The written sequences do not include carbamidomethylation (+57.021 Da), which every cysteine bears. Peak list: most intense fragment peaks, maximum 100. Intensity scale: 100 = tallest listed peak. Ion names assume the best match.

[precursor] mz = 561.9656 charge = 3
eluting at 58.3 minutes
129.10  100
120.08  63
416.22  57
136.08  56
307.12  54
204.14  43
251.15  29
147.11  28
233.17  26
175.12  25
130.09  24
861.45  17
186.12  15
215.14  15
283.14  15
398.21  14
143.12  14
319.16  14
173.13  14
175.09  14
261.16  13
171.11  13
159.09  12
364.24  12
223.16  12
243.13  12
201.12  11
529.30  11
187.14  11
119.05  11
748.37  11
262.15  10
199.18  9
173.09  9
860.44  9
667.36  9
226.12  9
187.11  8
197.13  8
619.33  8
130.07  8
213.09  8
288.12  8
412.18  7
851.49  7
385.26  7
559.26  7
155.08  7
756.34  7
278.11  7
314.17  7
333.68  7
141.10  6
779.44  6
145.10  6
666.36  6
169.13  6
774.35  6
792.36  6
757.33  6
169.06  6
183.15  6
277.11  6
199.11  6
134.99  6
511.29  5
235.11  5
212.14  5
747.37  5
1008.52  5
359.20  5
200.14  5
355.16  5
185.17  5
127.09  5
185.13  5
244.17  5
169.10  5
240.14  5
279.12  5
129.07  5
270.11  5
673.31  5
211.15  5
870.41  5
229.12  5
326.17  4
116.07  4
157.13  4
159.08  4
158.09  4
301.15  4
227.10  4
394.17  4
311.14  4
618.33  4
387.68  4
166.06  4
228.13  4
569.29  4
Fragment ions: imm. F = 120.08; y1-H2O = 129.10; y1-NH3 = 130.09; y1 = 147.11; a2 = 159.08; b2-H2O = 169.06; y2-H2O = 186.12; y2-NH3 = 187.11; y2 = 204.14; internal PN(+0.98)G = 270.11; y3-H2O = 301.15; y3 = 319.16; internal LPN(+0.98) = 326.17; y6++ = 333.68; internal IIH = 364.24; b7-H2O++ = 387.68; y4-H2O = 398.21; b4-H2O = 412.18; y4 = 416.22; y5 = 529.30; b5-H2O = 559.26; b10-H2O++ = 569.29; y11-NH3++ = 619.33; y6 = 666.36; b7-H2O = 774.35; y7 = 779.44; b7 = 792.36
Interpretation: EGKDFNTIIHLPN(+0.98)GK
Match probability: 0.99
Mods: deamidation on N13 | Chemical formula: C75H118N20O24 | Precursor error: +7.2 ppm | Share of listed intensity explained: 41% | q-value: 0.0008 | Protein match: Phospho-2-dehydro-3-deoxyheptonate aldolase (aroA, Q1Q3V0) | Protein positions: 75-89 | Order not fixed by the main ion series: E1-T7

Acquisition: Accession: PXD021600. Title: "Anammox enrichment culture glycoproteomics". The study covers Candidatus Kuenenia stuttgartensis and Candidatus Brocadia sapporoensis. The sample: material: enrichment culture biomass. Digestion of the proteins employed trypsin. The instrument was Q Exactive, and the fragmentation method was HCD.